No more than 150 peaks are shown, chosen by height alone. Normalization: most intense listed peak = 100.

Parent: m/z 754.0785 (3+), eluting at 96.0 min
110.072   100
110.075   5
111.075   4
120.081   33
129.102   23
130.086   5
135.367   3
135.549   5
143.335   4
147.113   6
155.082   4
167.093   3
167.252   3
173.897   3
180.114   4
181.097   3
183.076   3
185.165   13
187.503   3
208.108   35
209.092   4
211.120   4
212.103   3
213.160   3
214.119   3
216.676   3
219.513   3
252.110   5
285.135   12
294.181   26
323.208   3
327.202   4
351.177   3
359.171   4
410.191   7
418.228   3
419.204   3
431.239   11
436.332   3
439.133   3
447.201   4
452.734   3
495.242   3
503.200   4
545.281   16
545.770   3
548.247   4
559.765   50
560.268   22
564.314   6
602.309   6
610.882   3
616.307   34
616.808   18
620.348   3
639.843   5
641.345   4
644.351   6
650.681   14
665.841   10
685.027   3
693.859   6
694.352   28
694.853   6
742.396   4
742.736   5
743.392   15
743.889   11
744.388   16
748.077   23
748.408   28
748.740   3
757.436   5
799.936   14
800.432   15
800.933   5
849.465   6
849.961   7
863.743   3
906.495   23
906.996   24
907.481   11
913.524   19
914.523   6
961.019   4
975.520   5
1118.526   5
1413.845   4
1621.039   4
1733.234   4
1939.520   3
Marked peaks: 147.113 = y1, 294.181 = y2, 431.239 = y3, 545.281 = y4, 644.351 = y5, 757.436 = y6, 913.524 = y8, 129.102 = y1-H2O, 130.086 = y1-NH3, 208.108 = b2-H2O, 209.092 = b2-NH3, 447.201 = b4-NH3, 410.191 = b7-NH3²⁺, 495.242 = b9-NH3²⁺, 1118.526 = b10-NH3, 559.765 = b10-NH3²⁺, 616.307 = b11-NH3²⁺, 665.841 = b12-NH3²⁺, 693.859 = b13-H2O²⁺, 694.352 = b13-NH3²⁺, 743.392 = b14-H2O²⁺, 799.936 = b15-H2O²⁺, 849.465 = b16-H2O²⁺, 849.961 = b16-NH3²⁺, 906.495 = b17-H2O²⁺, 975.520 = b18-NH3²⁺, 748.077 = parent-H2O³⁺, 185.165 = internal-LV-CO, 213.160 = internal-LV, 214.119 = internal-VN, 252.110 = internal-NH, 285.135 = internal-HF, 327.202 = internal-LVN, 351.177 = internal-VNH, 110.072 = immonium H, 120.081 = immonium F, 111.075 = immonium H isotope, 560.268 = b10-NH3²⁺ isotope, 616.808 = b11-NH3²⁺ isotope, 694.853 = b13-NH3²⁺ isotope, 743.889 = b14-H2O²⁺ isotope, 744.388 = b14-H2O²⁺ 2nd isotope, 748.408 = parent-H2O³⁺ isotope, 748.740 = parent-H2O³⁺ 2nd isotope, 800.432 = b15-H2O²⁺ isotope, 800.933 = b15-H2O²⁺ 2nd isotope, 906.996 = b17-H2O²⁺ isotope, 914.523 = y8 isotope
Proposed peptide: QPTHESRIGELVGVLVNHFK (very likely, 90%)
Modified residues: none | Theoretical neutral mass: 2259.2124 Da | Explained intensity: 81% | Bonds covered: 7 of 19 | Taxon: Mus musculus | Neutral mass: 2259.214 Da | Stretches of unproven order: Q1-V12, G13-V14

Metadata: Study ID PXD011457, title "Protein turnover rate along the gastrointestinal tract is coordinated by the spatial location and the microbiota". In terms of species, the sample is from Mus musculus. Experimental condition: fraction: SAX fraction pH 3. Proteolysis was carried out with trypsin. Fragmentation technique: HCD.